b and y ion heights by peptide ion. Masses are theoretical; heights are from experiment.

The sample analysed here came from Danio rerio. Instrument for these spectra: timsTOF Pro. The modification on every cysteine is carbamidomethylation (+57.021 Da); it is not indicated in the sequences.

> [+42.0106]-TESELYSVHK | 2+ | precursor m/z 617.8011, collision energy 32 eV
[273.108]=35 [b2]  [284.172]=76 [y2]  [360.140]=24 [b3]  [383.240]=56 [y3]
[470.272]=30 [y4]  [489.183]=16 [b4]  [602.267]=39 [b5]  [633.336]=100 [y5]
[746.420]=49 [y6]  [875.462]=27 [y7]  [962.494]=17 [y8]  [1091.537]=28 [y9]

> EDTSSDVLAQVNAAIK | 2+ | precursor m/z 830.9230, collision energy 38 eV
[245.077]=43 [b2]  [260.197]=23 [y2]  [331.234]=26 [y3]  [346.124]=32 [b3]
[402.271]=18 [y4]  [433.157]=23 [b4]  [516.314]=100 [y5]  [520.189]=24 [b5]
[615.382]=87 [y6]  [635.216]=49 [b6]  [734.284]=27 [b7]  [743.441]=41 [y7]
[814.478]=62 [y8]  [847.368]=31 [b8]  [918.405]=17 [b9]  [927.562]=73 [y9]
[1026.631]=36 [y10]  [1046.464]=20 [b10]  [1141.658]=20 [y11]  [1145.532]=18 [b11]
[1228.690]=10 [y12]  [1315.722]=14 [y13]  [1330.612]=6 [b13]

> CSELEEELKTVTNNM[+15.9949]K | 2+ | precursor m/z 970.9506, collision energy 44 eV
[377.113]=50 [b3]  [408.191]=72 [y3]  [490.197]=59 [b4]  [619.239]=11 [b5]
[623.282]=56 [y5]  [722.350]=57 [y6]  [951.493]=73 [y8]  [990.408]=12 [b8]
[1193.620]=100 [y10]  [1318.620]=32 [b11]  [1419.667]=48 [b12]

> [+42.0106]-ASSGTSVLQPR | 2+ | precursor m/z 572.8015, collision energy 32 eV
[272.172]=67 [y2]  [288.119]=9 [b3]  [345.140]=51 [b4]  [400.230]=44 [y3]
[446.188]=27 [b5]  [513.314]=100 [y4]  [533.220]=8 [b6]  [612.383]=69 [y5]
[699.415]=36 [y6]  [745.373]=34 [b8]  [800.462]=41 [y7]  [857.484]=60 [y8]
[944.516]=20 [y9]  [1031.548]=21 [y10]

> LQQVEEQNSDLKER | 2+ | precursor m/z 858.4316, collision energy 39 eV
[242.150]=35 [b2]  [304.162]=57 [y2]  [370.208]=100 [b3]  [432.257]=30 [y3]
[469.277]=53 [b4]  [545.341]=43 [y4]  [598.320]=30 [b5]  [660.367]=24 [y5]
[727.362]=50 [b6]  [747.400]=56 [y6]  [855.421]=10 [b7]  [861.442]=26 [y7]
[989.501]=52 [y8]  [1118.544]=21 [y9]  [1171.523]=10 [b10]  [1247.586]=22 [y10]
[1346.655]=28 [y11]

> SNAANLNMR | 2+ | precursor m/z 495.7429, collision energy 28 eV
[202.082]=100 [b2]  [273.119]=15 [b3]  [306.159]=55 [y2]  [344.156]=61 [b4]
[420.202]=18 [y3]  [458.199]=75 [b5]  [533.286]=54 [y4]  [571.283]=30 [b6]
[647.329]=80 [y5]  [718.366]=76 [y6]  [789.404]=55 [y7]  [816.367]=35 [b8]

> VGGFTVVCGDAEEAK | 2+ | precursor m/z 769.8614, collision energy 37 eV
[214.119]=11 [b3]  [218.150]=19 [y2]  [347.193]=16 [y3]  [361.187]=9 [b4]
[462.235]=38 [b5]  [476.235]=23 [y4]  [547.272]=41 [y5]  [561.303]=48 [b6]
[660.372]=26 [b7]  [662.299]=16 [y6]  [719.321]=58 [y7]  [820.402]=10 [b8]
[879.351]=99 [y8]  [978.420]=100 [y9]  [992.451]=4 [b10]  [1077.488]=76 [y10]
[1178.536]=14 [y11]  [1325.604]=15 [y12]  [1382.626]=4 [y13]  [1439.647]=19 [y14]

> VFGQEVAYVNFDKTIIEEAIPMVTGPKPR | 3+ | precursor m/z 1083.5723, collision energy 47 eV
[247.144]=46 [b2]  [272.172]=19 [y2]  [277.674]=10 [y5^2]  [304.166]=17 [b3]
[328.198]=11 [y6^2]  [377.732]=4 [y7^2]  [400.267]=7 [y3]  [432.224]=28 [b4]
[443.252]=14 [y8^2]  [491.779]=99 [y9^2]  [497.319]=26 [y4]  [548.321]=22 [y10^2]
[554.341]=4 [y5]  [561.267]=77 [b5]  [583.839]=32 [y11^2]  [648.361]=9 [y12^2]
[655.389]=16 [y6]  [660.335]=57 [b6]  [712.882]=29 [y13^2]  [731.372]=9 [b7]
[749.372]=19 [b13^2]  [754.457]=9 [y7]  [769.424]=8 [y14^2]  [799.896]=3 [b14^2]
[825.966]=9 [y15^2]  [856.438]=8 [b15^2]  [876.490]=12 [y16^2]  [885.497]=25 [y8]
[894.436]=28 [b8]  [912.980]=43 [b16^2]  [940.537]=14 [y17^2]  [977.501]=3 [b17^2]
[982.550]=14 [y9]  [993.504]=46 [b9]  [998.051]=17 [y18^2]  [1042.023]=25 [b18^2]
[1071.585]=19 [y19^2]  [1077.541]=16 [b19^2]  [1095.634]=13 [y10]  [1107.547]=3 [b10]
[1128.606]=14 [y20^2]  [1134.083]=7 [b20^2]  [1166.671]=4 [y11]  [1178.141]=24 [y21^2]
[1182.610]=14 [b21^2]  [1254.615]=4 [b11]  [1259.672]=27 [y22^2]  [1295.191]=15 [y23^2]
[1295.714]=100 [y12]  [1297.664]=4 [b23^2]  [1344.725]=29 [y24^2]  [1369.642]=12 [b12]
[1409.246]=10 [y25^2]  [1424.757]=9 [y13]  [1497.737]=3 [b13]  [1501.786]=5 [y27^2]
[1537.799]=10 [b28^2]  [1537.841]=4 [y14]  [1598.785]=5 [b14]  [1650.925]=4 [y15]

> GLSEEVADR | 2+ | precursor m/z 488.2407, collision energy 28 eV
[258.145]=27 [b3]  [361.183]=34 [y3]  [460.251]=62 [y4]  [589.294]=100 [y5]
[686.336]=21 [b7]  [718.337]=43 [y6]  [805.369]=32 [y7]

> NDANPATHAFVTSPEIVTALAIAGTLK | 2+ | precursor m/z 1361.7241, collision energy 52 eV
[415.157]=51 [b4]  [489.303]=25 [y5]  [602.387]=100 [y6]  [673.424]=77 [y7]
[684.295]=40 [b7]  [786.508]=83 [y8]  [821.354]=45 [b8]  [857.545]=45 [y9]
[892.391]=64 [b9]  [958.593]=43 [y10]  [1039.459]=19 [b10]  [1138.528]=55 [b11]
[1239.575]=19 [b12]  [1396.841]=23 [y14]

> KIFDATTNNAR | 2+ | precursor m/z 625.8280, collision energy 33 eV
[360.199]=49 [y3]  [389.255]=13 [b3]  [474.242]=45 [y4]  [504.282]=46 [b4]
[575.290]=55 [y5]  [575.319]=70 [b5]  [676.337]=68 [y6]  [676.366]=43 [b6]
[747.374]=90 [y7]  [777.414]=12 [b7]  [862.401]=56 [y8]  [1005.500]=41 [b9]
[1009.470]=100 [y9]  [1076.537]=27 [b10]  [1122.554]=37 [y10]

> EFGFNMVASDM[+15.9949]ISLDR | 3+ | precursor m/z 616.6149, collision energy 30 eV
[334.140]=35 [b3]  [476.724]=71 [y8^2]  [481.208]=95 [b4]  [595.251]=12 [b5]
[750.381]=45 [y6]  [865.408]=32 [y7]  [952.440]=27 [y8]  [1023.478]=100 [y9]
[1122.546]=44 [y10]

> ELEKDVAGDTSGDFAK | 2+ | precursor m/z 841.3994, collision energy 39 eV
[243.134]=19 [b2]  [365.218]=17 [y3]  [372.177]=15 [b3]  [480.245]=21 [y4]
[500.271]=21 [b4]  [537.267]=22 [y5]  [615.298]=13 [b5]  [624.299]=23 [y6]
[714.367]=24 [b6]  [725.346]=23 [y7]  [785.404]=4 [b7]  [840.373]=42 [y8]
[842.425]=100 [b8]  [897.395]=30 [y9]  [957.452]=29 [b9]  [968.432]=30 [y10]
[1058.500]=13 [b10]  [1067.500]=18 [y11]  [1145.532]=4 [b11]  [1182.527]=7 [y12]
[1317.580]=4 [b13]